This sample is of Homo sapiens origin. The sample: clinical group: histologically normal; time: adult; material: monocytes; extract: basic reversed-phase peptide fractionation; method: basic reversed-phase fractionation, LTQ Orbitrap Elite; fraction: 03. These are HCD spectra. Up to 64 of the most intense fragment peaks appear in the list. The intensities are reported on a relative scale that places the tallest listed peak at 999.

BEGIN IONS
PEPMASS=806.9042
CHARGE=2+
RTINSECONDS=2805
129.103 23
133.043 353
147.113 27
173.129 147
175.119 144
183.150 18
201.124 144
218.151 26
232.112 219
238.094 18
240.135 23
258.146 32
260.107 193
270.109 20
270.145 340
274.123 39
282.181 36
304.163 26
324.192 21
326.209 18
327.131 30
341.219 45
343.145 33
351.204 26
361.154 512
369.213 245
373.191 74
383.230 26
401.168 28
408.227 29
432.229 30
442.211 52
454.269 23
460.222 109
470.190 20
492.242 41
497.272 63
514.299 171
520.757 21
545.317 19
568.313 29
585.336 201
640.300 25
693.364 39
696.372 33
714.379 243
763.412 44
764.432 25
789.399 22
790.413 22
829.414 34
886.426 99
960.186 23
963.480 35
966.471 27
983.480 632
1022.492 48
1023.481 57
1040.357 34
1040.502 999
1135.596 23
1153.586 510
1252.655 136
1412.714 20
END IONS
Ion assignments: 133.043 [imm. C(cam)] | 173.129 [a2] | 175.119 [y1] | 201.124 [b2] | 232.112 [internal C[Carbamidomethyl]V-CO] | 260.107 [internal C[Carbamidomethyl]V] | 270.109 [internal PGD] | 274.123 [internal LC[Carbamidomethyl]] | 282.181 [internal APL] | 304.163 [y2] | 327.131 [internal GPGD] | 343.145 [b3-H2O] | 361.154 [b3] | 373.191 [internal LC[Carbamidomethyl]V] | 432.229 [a4] | 442.211 [b4-H2O] | 460.222 [b4] | 470.190 [internal PGDEA] | 492.242 [y9^2] | 497.272 [y4-NH3] | 514.299 [y4] | 520.757 [y10^2] | 568.313 [y5-NH3] | 585.336 [y5] | 696.372 [y6-H2O] | 714.379 [y6] | 829.414 [y7] | 886.426 [y8] | 983.480 [y9] | 1022.492 [y10-H2O] | 1023.481 [y10-NH3] | 1040.502 [y10] | 1153.586 [y11] | 1252.655 [y12]
Match: SLC[Carbamidomethyl]VLGPGDEAPLER
Match probability: 99%
Chemical formula: C68H113N19O24S
Calculated monoisotopic mass: 1611.7927 Da
Explained intensity: 81%
Bond coverage: 12 of 14
Source protein: Dysferlin (DYSF, O75923)
Position in protein: 340-354
Species: Homo sapiens
Observed mass: 1611.794 Da
Order taken from the database: S1-L2, P12-L13